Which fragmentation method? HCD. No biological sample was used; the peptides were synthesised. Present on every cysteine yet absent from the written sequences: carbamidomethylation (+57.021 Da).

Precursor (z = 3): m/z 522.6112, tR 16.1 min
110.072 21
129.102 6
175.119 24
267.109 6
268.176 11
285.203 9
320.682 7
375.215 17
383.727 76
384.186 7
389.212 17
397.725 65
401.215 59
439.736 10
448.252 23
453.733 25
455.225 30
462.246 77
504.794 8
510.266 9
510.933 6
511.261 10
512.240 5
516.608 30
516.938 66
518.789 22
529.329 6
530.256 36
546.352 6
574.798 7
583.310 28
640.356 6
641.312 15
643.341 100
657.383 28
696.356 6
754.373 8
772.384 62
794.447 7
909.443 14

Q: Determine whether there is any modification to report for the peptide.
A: No modification to report.

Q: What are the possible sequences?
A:
1. KRPFQHELEPER [confident]

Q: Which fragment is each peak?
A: 175.119 y1 | 401.215 y3 | 530.256 y4 | 643.341 y5 | 772.384 y6 | 909.443 y7 | 455.225 y7²⁺ | 641.312 y10²⁺ | 285.203 b2 | 529.329 b4 | 657.383 b5 | 794.447 b6 | 397.725 b6²⁺ | 462.246 b7²⁺ | 518.789 b8²⁺ | 583.310 b9²⁺ | 696.356 b11²⁺ | 384.186 y3-NH3 | 754.373 y6-H2O | 268.176 b2-NH3 | 640.356 b5-NH3 | 320.682 b5-NH3²⁺ | 389.212 b6-NH3²⁺ | 453.733 b7-NH3²⁺ | 574.798 b9-NH3²⁺ | 516.608 parent-H2O³⁺ | 516.938 parent-NH3³⁺ | 267.109 internal HE | 110.072 immonium H

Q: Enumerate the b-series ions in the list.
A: b2, b4, b5, b6, b7, b8, b9 and b11.

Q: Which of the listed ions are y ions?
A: y1, y3, y4, y5, y6, y7 and y10.

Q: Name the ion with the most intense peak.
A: m/z 643.341: y5, the last 5 residues (LEPER), charge 1+.